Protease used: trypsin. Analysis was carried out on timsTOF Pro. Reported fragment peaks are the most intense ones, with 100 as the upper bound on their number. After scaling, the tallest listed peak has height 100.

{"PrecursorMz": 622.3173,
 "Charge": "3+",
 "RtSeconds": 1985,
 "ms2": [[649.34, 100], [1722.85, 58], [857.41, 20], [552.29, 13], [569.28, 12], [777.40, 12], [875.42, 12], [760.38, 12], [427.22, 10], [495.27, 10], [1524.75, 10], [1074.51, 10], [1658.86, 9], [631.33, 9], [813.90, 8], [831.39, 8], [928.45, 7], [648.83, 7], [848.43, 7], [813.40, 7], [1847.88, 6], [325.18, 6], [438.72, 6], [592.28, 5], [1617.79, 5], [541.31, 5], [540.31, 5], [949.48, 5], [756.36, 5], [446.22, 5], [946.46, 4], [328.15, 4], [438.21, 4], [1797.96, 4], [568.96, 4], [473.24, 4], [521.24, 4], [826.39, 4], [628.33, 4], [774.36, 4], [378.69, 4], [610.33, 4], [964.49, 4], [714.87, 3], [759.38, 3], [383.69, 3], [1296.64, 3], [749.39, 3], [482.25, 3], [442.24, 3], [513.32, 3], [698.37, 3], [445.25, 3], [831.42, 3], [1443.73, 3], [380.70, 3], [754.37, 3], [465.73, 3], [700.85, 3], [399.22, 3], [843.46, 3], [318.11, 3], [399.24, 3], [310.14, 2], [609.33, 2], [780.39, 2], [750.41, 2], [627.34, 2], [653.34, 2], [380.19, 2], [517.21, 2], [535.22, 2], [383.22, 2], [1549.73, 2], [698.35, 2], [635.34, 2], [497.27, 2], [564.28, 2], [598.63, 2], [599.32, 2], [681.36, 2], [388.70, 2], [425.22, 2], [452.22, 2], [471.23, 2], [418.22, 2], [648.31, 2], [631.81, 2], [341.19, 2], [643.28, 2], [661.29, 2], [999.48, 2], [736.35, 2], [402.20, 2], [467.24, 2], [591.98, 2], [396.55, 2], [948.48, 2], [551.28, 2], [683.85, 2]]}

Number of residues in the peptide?
Number of residues: 19.

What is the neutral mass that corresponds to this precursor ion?
Subtract 1.00728 from the m/z and multiply the result by 3: 1863.930 Da.

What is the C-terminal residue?
It is lysine (K).

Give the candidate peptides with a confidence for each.
AAPTEVLSM(+15.99)TAQPGPGHGK [firm]

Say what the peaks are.
y5 at 495.27, y6 at 552.29, y7 at 649.34, y7(2+) at 325.18, y8 at 777.40, y9 at 848.43, y10 at 949.48, y12(2+) at 592.28, y13 at 1296.64, y13(2+) at 648.83, y14(2+) at 698.37, y16(2+) at 813.40, y17 at 1722.85, y18(3+) at 598.63, b4 at 341.19, b6 at 569.28, b16 at 1524.75, b17(2+) at 831.39, y8-17 at 760.38, y9-17 at 831.42, y15-17(2+) at 754.37, y17-64 at 1658.86, b5-18 at 452.22, b6-18 at 551.28, b10-18 at 999.48, internal QPGP at 380.19, internal PTEV at 427.22, internal PTEVL at 540.31, y16(2+) iso1 at 813.90